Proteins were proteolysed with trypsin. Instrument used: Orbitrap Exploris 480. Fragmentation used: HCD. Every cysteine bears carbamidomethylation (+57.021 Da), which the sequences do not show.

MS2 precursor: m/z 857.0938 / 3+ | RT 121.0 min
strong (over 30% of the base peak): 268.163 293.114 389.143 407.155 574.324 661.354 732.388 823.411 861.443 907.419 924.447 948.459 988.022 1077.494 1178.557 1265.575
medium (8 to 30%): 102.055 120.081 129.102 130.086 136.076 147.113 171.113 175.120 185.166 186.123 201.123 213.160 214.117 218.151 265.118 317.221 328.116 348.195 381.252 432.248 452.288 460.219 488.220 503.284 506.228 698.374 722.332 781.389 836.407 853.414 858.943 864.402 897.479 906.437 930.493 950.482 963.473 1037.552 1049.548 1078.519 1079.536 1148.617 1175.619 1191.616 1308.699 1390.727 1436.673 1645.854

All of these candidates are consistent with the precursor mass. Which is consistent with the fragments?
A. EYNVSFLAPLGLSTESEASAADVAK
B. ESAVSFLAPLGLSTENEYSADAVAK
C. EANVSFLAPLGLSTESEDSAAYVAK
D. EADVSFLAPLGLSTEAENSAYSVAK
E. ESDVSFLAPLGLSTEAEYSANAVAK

Answer: A

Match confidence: 99%
Annotation: 147.113: y1, 218.151: y2, 317.221: y3, 432.248: y4, 503.284: y5, 574.324: y6, 661.354: y7, 732.388: y8, 861.443: y9, 948.459: y10, 1077.494: y11, 1178.557: y12, 1265.575: y13, 1645.854: y17, 823.411: y17(2+), 858.943: y18(2+), 293.114: b2, 407.155: b3, 506.228: b4, 853.414: b7, 924.447: b8, 1191.616: b11, 129.102: y1-H2O, 130.086: y1-NH3, 201.123: y2-NH3, 389.143: b3-H2O, 488.220: b4-H2O, 906.437: b8-H2O, 907.419: b8-NH3, 102.055: a1, 265.118: a2, 171.113: int(LG), 186.123: int(NV-CO), 214.117: int(NV), 348.195: int(SFL), 381.252: int(PLGL), 120.081: F immonium, 136.076: Y immonium